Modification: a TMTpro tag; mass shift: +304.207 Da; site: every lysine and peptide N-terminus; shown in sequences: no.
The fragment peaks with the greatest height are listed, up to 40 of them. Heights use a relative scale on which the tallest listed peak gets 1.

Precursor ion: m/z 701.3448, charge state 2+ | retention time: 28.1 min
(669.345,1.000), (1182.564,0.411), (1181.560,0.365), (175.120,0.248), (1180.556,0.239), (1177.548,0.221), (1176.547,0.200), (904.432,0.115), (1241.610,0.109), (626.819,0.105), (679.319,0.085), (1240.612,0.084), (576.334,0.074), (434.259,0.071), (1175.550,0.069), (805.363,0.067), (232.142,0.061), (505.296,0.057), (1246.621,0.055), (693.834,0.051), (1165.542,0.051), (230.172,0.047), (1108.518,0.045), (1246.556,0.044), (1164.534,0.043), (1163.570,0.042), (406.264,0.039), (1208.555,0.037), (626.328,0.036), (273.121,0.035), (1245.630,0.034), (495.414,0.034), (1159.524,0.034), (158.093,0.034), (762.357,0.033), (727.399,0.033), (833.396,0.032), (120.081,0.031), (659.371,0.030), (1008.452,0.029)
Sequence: EAAM(ox)GQGFDR
How sure: 99%
Monoisotopic mass: 1400.6679 Da
Precursor error: +5.1 ppm
Intensity explained: 43%
Protein match: Carnitine O-palmitoyltransferase 2, mitochondrial (Cpt2, P52825)
Observed mass: 1400.675 Da
Order not fixed by the main ion series: G5-D9
Marked peaks: 669.345 = p-CH4SO++, 175.120 = y1, 904.432 = y9-CH4SO, 679.319 = y6, 576.334 = b3, 434.259 = b1, 505.296 = b2, 1163.570 = b9-CH4SO, 406.264 = a1, 273.121 = y2-NH3, 158.093 = y1-NH3, 762.357 = y7-CH4SO, 833.396 = y8-CH4SO, 120.081 = immonium F, 659.371 = b4-CH4SO

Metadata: Derived from Mus musculus. Sample conditions: run type: fraction series; material: hippocampus; fraction: 27. Proteins were cut into peptides with trypsin. Setup: Orbitrap Exploris 480, HCD.